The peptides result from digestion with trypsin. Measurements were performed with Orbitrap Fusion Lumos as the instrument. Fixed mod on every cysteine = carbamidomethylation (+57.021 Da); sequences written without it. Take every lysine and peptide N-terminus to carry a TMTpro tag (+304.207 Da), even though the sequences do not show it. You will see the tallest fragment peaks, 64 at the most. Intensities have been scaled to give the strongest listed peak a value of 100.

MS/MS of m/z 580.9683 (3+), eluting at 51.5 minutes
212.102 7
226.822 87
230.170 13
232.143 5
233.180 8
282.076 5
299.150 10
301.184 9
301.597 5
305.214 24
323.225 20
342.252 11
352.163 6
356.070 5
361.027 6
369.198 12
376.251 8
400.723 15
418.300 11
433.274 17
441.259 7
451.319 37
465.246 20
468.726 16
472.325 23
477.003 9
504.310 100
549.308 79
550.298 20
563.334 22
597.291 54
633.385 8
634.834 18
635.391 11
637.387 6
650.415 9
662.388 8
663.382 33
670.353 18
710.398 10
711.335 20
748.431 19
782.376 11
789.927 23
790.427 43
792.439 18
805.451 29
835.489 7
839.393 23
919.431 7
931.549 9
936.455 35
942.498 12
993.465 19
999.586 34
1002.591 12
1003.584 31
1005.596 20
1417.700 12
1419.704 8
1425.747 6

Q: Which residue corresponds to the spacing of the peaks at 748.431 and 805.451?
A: It works out to 57.020, which fits glycine (G) (residue mass 57.021).

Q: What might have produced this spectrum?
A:
1. AGAPFGPGANPMHGR	99%

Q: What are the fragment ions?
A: 212.102 is GPG internal | 232.143 is y2 | 299.150 is y5(2+) | 305.214 is cleaved tag | 369.198 is y3 | 376.251 is b1 | 433.274 is b2 | 468.726 is y9(2+) | 504.310 is b3 | 597.291 is y5 | 711.335 is y6 | 748.431 is b5 | 782.376 is y7 | 805.451 is b6 | 839.393 is y8 | 936.455 is y9 | 993.465 is y10

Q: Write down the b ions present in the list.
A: b1, b2, b3, b5 and b6.